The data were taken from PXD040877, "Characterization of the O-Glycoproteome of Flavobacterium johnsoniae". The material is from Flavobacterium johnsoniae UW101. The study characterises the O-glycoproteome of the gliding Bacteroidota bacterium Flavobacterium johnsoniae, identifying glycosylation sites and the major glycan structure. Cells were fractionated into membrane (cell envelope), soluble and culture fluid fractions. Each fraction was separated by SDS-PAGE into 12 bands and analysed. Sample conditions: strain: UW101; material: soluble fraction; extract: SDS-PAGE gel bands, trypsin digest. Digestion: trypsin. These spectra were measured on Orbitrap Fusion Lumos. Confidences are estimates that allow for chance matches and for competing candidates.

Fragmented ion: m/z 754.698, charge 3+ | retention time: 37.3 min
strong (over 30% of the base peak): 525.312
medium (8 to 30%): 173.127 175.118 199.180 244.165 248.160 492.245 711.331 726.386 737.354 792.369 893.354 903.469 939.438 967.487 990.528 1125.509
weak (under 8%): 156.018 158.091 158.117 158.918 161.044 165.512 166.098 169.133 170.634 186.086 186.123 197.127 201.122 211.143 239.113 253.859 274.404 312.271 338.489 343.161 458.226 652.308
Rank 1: GKAQEISIYFGEFSDNDITK
Assignment confidence: high
Close rivals: none close
Mods: none
Chemical formula: C101H152N24O35
Calculated mass: 2261.0852 Da
Share of listed intensity explained: 17%
Bond coverage: 6 of 19
Protein: Peptidase family M1 possible nickel uptake system protein (Fjoh_2281, A5FHK8)
Residues: 38-57
Species: Flavobacterium johnsoniae
Neutral mass: 2261.072 Da
Order not fixed by the main ion series: G1-K2, A3-Y9, G11-E12, S14-I18, T19-K20
Fragment ions: y7 at 792.369; y8 at 939.438; y10 at 1125.509; y2 at 248.160; b9 at 990.528; b2 at 186.123